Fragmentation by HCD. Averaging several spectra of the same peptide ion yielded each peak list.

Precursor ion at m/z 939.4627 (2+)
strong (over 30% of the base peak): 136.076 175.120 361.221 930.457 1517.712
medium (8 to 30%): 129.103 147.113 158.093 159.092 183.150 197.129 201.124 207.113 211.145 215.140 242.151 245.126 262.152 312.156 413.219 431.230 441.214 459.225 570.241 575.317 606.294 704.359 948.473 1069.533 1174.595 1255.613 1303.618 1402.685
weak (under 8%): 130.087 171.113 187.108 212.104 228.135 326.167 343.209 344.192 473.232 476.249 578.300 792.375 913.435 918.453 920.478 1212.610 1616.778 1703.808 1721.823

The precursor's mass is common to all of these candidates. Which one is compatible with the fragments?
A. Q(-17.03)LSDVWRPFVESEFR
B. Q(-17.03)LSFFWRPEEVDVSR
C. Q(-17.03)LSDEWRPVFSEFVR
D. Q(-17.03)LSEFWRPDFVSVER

Candidate B.

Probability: 0.99
Fragment ions:
mz,ion
361.221,y3
930.457,y8
1517.712,b12
175.120,y1
459.225,b4
245.126,y2-17
441.214,b4-18
948.473,b7
201.124,int LS
159.092,imm W
575.317,y5
1303.618,b10
431.230,a4
158.093,y1-17
704.359,y6
1069.533,y9-17
1255.613,y10-17
312.156,b3
606.294,b5
207.113,b2-18
197.129,a2
262.152,y2
570.241,int PEEVD
1402.685,b11
187.108,int VS
913.435,y8-17
343.209,y3-18
792.375,b6
476.249,y4
344.192,y3-17
1703.808,b14
920.478,a7
1616.778,b13
578.300,a5